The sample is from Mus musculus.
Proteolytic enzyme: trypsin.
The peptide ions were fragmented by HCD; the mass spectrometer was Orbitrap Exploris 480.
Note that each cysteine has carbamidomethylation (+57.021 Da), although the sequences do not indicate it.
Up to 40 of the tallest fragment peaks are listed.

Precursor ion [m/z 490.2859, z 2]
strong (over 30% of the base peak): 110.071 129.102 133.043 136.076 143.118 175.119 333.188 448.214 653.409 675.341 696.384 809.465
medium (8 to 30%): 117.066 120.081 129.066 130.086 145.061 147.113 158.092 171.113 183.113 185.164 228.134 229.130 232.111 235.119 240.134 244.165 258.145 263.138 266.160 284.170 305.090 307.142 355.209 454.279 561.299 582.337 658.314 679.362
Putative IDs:
- GILNQVAHK | high
Elemental formula: C43H74N14O12
Precursor mass error: -3.9 ppm
Bond coverage: 7 of 8
Precursor neutral mass: 978.557 Da
Order not shown by the fragments: G1-I2
Peak labels:
y1: 147.113
y2: 284.170
y3: 355.209
y4: 454.279
y5: 582.337
y6: 696.384
y7: 809.465
b2: 171.113
y1-H2O: 129.102
y1-NH3: 130.086
y2-H2O: 266.160
a2: 143.118
Imm-H: 110.071